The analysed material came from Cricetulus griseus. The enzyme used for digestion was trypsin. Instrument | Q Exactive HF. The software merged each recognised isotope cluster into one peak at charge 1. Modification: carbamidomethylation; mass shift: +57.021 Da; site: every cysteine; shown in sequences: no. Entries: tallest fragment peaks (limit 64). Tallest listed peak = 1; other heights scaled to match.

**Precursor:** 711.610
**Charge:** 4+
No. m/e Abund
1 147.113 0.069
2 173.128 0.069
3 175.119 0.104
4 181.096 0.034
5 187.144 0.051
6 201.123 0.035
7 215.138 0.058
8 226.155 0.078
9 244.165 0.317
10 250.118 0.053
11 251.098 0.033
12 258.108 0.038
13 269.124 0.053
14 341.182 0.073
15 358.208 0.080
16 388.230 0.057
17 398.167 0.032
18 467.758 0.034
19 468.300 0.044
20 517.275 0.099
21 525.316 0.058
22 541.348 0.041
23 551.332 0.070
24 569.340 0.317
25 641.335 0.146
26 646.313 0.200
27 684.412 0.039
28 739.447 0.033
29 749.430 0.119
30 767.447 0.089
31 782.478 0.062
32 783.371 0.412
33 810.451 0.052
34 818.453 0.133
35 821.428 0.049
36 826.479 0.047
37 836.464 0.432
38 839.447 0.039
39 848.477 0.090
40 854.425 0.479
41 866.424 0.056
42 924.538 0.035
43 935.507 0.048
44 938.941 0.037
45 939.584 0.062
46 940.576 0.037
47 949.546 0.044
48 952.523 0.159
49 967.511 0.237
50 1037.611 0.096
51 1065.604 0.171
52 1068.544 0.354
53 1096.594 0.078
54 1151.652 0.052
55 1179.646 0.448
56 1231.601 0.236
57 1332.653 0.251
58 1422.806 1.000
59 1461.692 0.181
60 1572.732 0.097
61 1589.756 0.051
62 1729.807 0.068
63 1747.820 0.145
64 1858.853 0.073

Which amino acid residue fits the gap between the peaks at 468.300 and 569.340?
The spacing of 101.040 matches threonine (T), whose residue mass is 101.048.

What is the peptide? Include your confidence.
RPLTTPTSLEGTQETYTLAHEENVR, 99%

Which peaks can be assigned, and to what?
173.128 -> internal SL-CO, 175.119 -> y1, 187.144 -> internal LT-CO, 201.123 -> internal SL, 215.138 -> internal LT, 258.108 -> internal QE, 388.230 -> y3, 468.300 -> b4, 517.275 -> y4, 541.348 -> a5, 551.332 -> b5-H2O, 569.340 -> b5, 646.313 -> y5, 739.447 -> a7, 749.430 -> b7-H2O, 767.447 -> b7, 783.371 -> y6, 836.464 -> b8-H2O, 854.425 -> y7, 938.941 -> y16 2+, 949.546 -> b9-H2O, 967.511 -> y8, 1068.544 -> y9, 1096.594 -> b10, 1231.601 -> y10, 1332.653 -> y11, 1461.692 -> y12, 1572.732 -> y13-NH3, 1589.756 -> y13, 1729.807 -> y15-H2O, 1747.820 -> y15, 1858.853 -> y16-H2O

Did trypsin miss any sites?
Zero missed sites.